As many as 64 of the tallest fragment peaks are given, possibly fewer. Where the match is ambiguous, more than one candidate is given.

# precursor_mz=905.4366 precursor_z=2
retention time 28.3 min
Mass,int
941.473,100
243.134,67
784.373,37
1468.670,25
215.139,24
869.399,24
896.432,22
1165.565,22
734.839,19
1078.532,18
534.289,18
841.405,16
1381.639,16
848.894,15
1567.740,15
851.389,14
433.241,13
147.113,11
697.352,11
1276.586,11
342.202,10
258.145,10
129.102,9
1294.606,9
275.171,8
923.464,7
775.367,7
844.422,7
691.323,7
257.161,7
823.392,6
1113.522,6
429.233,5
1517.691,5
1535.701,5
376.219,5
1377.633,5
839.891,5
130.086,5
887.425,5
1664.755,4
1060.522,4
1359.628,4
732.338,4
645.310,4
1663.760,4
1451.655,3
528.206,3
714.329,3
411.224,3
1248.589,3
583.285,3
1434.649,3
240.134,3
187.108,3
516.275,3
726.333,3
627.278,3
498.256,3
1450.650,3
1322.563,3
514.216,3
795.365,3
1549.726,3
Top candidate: IEVSSESHPFYTGTQK
Reliability: 0.99
Other candidates: n/a
Monoisotopic mass: 1808.8581 Da; Organism: Cupriavidus necator
Interpreted peaks: y(1) at 147.113; y(2) at 275.171; y(3) at 376.219; y(4) at 433.241; y(5) at 534.289; y(6) at 697.352; y(7) at 844.422; y(8) at 941.473; y(9) at 1078.532; y(10) at 1165.565; y(10)^2 at 583.285; y(11) at 1294.606; y(12) at 1381.639; y(12)^2 at 691.323; y(13) at 1468.670; y(13)^2 at 734.839; y(14) at 1567.740; y(14)^2 at 784.373; y(15)^2 at 848.894; b(2) at 243.134; b(3) at 342.202; b(4) at 429.233; b(6) at 645.310; b(7) at 732.338; b(8) at 869.399; b(10) at 1113.522; b(11) at 1276.586; b(12) at 1377.633; b(13) at 1434.649; b(14) at 1535.701; b(15) at 1663.760; y(1)-H2O at 129.102; y(1)-NH3 at 130.086; y(2)-H2O at 257.161; y(2)-NH3 at 258.145; y(8)-H2O at 923.464; y(9)-H2O at 1060.522; y(13)-H2O at 1450.650; y(13)-NH3 at 1451.655; y(14)-H2O at 1549.726; y(14)-H2O^2 at 775.367; y(15)-H2O^2 at 839.891; b(4)-H2O at 411.224; b(5)-H2O at 498.256; b(7)-H2O at 714.329; b(8)-H2O at 851.389; b(12)-H2O at 1359.628; b(14)-H2O at 1517.691; a(2) at 215.139; a(8) at 841.405; a(11) at 1248.589; precursor-H2O^2 at 896.432; int(VS) at 187.108; b(15) iso1 at 1664.755

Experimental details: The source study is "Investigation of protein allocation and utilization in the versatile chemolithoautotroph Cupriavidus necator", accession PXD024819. Biological source: Cupriavidus necator H16. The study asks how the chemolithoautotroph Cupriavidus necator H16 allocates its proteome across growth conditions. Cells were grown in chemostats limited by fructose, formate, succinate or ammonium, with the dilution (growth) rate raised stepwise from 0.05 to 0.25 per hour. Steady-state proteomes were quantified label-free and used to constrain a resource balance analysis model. Experimental condition: strain: H16 (DSM 428); genome: GCA_000009285.2; material: whole cells; setting: chemostat steady state; medium: minimal medium, ammonium limitation (fructose carbon source); dilution rate: 0.20 per hour. Enzymatic digestion was performed using trypsin. The peptide ions were fragmented by HCD; the mass spectrometer was Q Exactive HF.